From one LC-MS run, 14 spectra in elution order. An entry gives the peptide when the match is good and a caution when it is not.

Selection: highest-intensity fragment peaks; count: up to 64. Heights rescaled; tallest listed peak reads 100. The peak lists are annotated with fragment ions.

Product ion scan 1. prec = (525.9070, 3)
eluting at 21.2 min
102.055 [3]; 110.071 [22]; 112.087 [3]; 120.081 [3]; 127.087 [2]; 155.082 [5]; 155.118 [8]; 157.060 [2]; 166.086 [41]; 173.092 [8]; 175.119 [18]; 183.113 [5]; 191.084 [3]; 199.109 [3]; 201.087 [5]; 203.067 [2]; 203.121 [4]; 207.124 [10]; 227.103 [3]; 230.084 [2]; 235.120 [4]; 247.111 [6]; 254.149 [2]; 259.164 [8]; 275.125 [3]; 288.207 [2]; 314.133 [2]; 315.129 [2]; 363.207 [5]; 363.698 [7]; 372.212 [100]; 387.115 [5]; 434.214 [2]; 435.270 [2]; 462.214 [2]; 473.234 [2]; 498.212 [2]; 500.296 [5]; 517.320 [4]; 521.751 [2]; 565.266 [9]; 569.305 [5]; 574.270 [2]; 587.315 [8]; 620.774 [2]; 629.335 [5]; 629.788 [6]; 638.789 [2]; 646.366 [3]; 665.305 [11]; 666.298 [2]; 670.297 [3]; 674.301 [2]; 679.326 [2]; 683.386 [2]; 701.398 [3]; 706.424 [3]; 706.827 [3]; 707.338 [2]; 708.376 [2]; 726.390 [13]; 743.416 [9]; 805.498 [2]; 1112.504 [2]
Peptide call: no peptide assigned

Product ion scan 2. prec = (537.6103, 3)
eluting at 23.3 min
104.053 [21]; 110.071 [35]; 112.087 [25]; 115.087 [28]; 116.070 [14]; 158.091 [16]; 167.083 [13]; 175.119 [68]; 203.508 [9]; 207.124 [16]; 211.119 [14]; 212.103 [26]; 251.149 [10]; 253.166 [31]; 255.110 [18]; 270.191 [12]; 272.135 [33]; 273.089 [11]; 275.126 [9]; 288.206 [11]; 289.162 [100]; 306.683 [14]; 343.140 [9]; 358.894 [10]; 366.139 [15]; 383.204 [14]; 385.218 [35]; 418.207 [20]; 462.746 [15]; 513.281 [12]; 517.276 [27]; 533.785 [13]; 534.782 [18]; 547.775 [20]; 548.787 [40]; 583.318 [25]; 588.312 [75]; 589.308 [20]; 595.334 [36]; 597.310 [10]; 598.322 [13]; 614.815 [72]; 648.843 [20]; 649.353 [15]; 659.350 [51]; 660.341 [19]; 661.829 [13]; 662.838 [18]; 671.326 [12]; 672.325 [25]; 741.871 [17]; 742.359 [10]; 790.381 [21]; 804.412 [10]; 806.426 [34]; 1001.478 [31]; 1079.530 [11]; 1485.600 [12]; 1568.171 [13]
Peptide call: no confident match

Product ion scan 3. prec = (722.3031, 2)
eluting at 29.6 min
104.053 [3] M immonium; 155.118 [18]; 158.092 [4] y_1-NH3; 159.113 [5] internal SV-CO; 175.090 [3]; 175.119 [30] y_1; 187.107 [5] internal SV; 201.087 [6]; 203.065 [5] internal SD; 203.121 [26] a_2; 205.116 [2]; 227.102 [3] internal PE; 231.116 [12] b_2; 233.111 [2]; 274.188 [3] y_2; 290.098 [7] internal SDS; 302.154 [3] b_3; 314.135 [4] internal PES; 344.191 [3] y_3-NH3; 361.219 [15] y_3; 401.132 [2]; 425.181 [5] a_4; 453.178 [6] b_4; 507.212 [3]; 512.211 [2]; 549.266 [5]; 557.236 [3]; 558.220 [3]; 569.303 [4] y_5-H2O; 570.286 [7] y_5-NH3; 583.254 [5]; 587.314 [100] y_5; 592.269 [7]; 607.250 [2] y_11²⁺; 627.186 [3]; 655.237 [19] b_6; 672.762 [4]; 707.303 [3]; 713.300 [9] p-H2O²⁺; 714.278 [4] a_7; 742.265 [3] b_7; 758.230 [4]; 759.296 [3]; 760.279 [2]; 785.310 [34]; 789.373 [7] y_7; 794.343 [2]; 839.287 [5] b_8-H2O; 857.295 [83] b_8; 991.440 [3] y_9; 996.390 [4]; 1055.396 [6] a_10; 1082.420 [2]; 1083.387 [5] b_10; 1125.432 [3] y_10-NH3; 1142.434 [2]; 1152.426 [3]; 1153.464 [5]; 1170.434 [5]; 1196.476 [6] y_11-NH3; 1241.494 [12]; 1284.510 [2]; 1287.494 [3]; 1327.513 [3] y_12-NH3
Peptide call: VMAESDSDPESVR and a sodium ion in place of a proton (+21.982 Da), position not fixed by the fragments (90%)

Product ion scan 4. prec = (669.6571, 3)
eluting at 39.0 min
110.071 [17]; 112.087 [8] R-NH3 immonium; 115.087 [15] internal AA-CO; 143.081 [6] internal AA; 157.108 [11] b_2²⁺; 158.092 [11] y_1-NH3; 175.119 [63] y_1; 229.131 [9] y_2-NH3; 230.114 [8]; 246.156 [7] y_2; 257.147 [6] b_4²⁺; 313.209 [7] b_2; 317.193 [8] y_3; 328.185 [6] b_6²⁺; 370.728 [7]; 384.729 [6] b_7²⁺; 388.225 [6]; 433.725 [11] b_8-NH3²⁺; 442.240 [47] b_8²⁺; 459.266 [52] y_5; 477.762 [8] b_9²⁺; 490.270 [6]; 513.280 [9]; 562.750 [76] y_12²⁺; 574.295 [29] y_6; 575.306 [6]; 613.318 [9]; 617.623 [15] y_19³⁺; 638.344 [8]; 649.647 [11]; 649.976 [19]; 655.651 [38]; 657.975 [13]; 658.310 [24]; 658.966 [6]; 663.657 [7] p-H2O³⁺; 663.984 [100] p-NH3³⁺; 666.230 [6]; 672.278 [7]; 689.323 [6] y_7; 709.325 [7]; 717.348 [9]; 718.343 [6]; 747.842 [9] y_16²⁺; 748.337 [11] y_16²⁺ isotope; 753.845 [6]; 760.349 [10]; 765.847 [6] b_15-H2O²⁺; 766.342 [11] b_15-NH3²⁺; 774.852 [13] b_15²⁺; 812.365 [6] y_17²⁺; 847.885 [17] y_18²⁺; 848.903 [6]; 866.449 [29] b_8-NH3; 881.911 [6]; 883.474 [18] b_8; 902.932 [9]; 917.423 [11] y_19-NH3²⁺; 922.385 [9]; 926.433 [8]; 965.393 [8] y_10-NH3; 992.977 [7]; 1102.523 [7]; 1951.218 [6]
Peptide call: RRAEAAIDAAAEADDAAAAR and a sodium ion in place of a proton (+21.982 Da), position not fixed by the fragments (90%)

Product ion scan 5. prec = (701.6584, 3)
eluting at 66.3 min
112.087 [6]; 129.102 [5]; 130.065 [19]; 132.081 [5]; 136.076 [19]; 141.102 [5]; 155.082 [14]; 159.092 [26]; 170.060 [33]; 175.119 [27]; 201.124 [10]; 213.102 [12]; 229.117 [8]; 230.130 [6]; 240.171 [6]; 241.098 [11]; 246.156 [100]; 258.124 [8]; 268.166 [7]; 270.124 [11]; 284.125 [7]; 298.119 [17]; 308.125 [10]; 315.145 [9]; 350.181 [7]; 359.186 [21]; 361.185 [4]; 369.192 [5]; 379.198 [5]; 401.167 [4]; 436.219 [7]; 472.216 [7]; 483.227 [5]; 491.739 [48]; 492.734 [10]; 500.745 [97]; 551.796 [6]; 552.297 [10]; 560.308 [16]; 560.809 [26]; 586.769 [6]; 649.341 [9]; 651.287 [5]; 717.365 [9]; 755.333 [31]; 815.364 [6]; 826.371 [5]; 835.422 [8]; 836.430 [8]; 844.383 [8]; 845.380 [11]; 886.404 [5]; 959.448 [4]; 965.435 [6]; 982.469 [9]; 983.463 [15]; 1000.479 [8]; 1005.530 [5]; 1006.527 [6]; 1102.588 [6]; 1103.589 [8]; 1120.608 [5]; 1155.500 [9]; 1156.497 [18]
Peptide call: no confident match

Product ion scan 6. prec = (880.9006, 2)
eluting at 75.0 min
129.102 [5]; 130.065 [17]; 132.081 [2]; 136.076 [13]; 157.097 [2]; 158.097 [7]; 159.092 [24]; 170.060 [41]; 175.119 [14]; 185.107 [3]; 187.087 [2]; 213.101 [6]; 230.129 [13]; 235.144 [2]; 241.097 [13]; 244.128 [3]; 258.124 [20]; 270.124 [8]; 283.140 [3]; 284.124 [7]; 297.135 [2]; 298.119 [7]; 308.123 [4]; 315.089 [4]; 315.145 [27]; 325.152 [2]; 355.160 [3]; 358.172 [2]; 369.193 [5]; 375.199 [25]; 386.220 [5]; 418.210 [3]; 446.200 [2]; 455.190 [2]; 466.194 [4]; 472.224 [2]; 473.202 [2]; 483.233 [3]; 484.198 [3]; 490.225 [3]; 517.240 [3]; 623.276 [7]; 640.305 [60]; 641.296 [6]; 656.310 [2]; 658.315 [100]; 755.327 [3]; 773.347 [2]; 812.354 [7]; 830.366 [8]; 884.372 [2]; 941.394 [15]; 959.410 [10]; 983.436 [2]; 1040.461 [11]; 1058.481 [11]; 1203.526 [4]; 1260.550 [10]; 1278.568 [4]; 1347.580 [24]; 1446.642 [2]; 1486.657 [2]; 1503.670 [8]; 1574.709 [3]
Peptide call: no peptide assigned

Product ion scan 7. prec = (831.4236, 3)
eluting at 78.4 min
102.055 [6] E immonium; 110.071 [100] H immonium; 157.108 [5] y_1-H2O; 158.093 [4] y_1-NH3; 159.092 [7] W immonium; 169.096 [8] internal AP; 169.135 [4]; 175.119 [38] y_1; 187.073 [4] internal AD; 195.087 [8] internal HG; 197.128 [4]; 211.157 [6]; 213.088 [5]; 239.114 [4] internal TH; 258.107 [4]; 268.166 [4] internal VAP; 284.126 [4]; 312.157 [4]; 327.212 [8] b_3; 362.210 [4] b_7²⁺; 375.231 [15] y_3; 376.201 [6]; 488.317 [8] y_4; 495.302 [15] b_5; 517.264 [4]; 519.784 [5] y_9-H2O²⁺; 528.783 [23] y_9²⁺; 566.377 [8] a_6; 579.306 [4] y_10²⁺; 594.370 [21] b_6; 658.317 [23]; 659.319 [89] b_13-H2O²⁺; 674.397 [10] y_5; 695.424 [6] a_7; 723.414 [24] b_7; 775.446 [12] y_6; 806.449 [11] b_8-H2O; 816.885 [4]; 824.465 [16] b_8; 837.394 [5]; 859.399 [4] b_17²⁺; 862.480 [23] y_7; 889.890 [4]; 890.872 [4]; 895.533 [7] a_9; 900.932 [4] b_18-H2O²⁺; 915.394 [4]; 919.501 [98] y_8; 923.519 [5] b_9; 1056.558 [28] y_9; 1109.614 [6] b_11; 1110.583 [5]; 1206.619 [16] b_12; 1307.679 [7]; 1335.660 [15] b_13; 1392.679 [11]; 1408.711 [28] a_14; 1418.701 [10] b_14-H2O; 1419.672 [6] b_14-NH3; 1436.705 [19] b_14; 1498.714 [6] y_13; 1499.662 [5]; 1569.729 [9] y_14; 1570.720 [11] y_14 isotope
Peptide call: RVAPAVETVADD[Dehydrated]ETHGSTWISLR (45%) / RVAPAVETVAD[Dehydrated]DETHGSTWISLR (45%)
The site of the modification is ambiguous.

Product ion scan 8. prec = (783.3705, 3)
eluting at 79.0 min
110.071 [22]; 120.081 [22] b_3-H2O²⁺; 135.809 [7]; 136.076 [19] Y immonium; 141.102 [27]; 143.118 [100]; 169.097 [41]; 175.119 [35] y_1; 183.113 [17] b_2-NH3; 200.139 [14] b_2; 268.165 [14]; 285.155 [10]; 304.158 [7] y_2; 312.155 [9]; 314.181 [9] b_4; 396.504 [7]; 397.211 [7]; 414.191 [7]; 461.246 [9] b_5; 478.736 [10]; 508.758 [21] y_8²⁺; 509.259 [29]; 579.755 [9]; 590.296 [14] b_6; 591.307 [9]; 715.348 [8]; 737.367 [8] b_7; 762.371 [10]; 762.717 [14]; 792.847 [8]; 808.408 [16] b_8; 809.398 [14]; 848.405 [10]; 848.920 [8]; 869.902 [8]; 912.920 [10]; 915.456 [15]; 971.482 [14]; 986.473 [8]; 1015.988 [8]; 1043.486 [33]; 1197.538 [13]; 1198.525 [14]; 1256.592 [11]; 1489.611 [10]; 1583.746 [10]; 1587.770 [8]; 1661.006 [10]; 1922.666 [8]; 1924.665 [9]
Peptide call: GK[Methyl]GGFEFAYVM[Oxidation]DNLAEERER (40%) / another sequence or form (60%)

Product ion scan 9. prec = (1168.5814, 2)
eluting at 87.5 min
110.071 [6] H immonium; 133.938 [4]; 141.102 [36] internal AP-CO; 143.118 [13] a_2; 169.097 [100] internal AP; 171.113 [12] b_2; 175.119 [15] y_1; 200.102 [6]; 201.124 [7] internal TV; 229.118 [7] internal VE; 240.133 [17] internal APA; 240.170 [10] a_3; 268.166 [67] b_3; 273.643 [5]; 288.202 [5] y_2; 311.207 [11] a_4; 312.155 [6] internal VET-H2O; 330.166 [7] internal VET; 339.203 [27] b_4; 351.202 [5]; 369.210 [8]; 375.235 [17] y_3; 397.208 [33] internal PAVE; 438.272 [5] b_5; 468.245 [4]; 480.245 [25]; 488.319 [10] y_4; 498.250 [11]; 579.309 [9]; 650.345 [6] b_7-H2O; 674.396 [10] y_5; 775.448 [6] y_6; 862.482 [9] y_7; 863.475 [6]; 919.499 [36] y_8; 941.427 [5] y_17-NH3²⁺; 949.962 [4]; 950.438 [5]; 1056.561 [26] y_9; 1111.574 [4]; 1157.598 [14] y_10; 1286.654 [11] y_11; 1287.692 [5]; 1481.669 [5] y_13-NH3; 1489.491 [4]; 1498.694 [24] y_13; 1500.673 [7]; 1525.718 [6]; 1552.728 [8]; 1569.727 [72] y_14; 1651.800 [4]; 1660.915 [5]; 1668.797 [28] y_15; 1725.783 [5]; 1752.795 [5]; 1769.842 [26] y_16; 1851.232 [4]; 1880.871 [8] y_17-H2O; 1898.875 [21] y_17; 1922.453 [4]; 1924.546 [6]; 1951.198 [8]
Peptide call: VAPAVETVAD[Dehydrated]DETHGSTWISLR (50%) / VAPAVETVADD[Dehydrated]ETHGSTWISLR (40%)
The site of the modification is ambiguous.

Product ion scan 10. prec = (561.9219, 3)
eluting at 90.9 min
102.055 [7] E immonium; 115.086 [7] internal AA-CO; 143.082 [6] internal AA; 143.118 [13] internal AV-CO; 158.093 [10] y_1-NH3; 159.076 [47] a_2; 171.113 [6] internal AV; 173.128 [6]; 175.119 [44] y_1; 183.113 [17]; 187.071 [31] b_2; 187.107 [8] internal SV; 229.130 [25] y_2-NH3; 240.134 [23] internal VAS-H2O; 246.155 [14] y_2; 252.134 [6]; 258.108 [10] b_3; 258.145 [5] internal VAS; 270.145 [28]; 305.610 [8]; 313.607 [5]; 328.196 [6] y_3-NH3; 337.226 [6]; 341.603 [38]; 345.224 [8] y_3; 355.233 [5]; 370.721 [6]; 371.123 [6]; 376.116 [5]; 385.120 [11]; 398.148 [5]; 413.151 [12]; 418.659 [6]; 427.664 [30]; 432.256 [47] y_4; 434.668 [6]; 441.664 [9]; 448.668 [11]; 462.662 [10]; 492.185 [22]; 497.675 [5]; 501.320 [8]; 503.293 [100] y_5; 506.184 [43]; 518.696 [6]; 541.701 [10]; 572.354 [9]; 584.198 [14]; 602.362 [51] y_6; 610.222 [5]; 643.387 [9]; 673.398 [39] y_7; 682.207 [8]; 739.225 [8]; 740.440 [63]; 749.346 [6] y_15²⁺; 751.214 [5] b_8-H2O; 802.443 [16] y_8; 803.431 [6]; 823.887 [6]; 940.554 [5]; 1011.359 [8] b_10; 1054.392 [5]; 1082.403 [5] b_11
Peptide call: DAAAEADSLEAVASVAR + a calcium ion in place of two protons (+37.947 Da) (site open) (90%)

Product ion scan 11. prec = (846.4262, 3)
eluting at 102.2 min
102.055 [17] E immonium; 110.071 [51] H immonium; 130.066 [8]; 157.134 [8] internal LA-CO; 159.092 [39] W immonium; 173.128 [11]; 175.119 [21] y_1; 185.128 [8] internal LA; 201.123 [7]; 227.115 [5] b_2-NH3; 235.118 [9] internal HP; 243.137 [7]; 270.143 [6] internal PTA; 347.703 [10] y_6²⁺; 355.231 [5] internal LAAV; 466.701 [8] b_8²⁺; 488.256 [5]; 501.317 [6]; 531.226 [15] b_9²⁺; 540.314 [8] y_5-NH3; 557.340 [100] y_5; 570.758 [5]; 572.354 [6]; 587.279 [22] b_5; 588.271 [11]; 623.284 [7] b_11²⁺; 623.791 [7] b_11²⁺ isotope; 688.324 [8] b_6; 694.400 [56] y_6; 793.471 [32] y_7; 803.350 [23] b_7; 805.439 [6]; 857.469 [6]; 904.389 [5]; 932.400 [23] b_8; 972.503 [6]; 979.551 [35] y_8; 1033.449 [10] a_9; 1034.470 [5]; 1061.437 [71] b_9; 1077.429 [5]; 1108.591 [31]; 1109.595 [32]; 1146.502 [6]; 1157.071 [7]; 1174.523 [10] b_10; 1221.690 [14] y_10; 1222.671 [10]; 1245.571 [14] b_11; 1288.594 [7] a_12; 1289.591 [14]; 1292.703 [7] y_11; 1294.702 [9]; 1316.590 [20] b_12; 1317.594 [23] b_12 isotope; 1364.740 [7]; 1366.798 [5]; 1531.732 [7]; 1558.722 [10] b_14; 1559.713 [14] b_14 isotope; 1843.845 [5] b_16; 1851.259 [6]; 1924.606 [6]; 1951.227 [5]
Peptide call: SRDIDTDEELAAVE[Methyl]WVHPTAIR (35%) / another sequence or form (65%)

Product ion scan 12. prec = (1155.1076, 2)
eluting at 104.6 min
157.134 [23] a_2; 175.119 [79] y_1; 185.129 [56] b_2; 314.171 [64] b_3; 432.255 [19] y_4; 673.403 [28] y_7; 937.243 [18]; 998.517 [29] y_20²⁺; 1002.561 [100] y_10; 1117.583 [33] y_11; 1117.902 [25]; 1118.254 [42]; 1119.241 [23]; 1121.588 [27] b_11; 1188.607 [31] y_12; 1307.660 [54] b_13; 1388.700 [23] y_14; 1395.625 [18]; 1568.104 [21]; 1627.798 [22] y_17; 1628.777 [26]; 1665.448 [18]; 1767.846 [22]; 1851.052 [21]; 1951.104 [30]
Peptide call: ALEVLRD[Dehydrated]AAAEADSLEAVASVAR (35%) / another sequence or form (65%)

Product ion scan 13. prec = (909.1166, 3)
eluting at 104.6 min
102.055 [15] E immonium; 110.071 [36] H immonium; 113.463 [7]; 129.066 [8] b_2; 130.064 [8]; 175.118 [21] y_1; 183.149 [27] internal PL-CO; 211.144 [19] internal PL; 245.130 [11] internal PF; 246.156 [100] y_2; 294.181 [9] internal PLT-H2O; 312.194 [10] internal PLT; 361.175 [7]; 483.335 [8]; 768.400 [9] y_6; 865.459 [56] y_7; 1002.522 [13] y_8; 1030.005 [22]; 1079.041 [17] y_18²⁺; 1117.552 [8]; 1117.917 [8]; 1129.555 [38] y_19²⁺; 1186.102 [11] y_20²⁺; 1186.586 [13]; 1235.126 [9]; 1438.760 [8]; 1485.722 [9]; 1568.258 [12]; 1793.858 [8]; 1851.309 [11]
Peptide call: AGEPLTVTD[Dehydrated]EGREWTVHPFLFDAR (15%) / AGEPLTVT[Dehydrated]DEGREWTVHPFLFDAR (5%) / AGEPLTVTDEGREWT[Dehydrated]VHPFLFDAR (5%) / AGEPLTVTDEGRE[Dehydrated]WTVHPFLFDAR (5%) / another sequence or form (70%)
The site of the modification is ambiguous.

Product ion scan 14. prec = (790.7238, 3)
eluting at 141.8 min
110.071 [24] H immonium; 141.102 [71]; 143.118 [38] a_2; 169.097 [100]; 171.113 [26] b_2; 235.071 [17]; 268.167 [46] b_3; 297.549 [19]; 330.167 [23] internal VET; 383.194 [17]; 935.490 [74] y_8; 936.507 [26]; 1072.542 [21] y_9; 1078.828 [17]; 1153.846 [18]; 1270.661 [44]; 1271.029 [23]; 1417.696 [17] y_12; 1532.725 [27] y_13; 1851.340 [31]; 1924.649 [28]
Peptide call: VAPAVETVADDETHGSTW[Oxidation]ISLR (35%) / another sequence or form (65%)

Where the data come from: organism=Haloferax volcanii. Sample details: material: cytoplasmic extract, nickel affinity eluate; extract: His6-tag co-affinity isolation, tryptic digest. Proteolysis was carried out with trypsin. Instrument: LTQ Orbitrap Velos (fragmentation by HCD).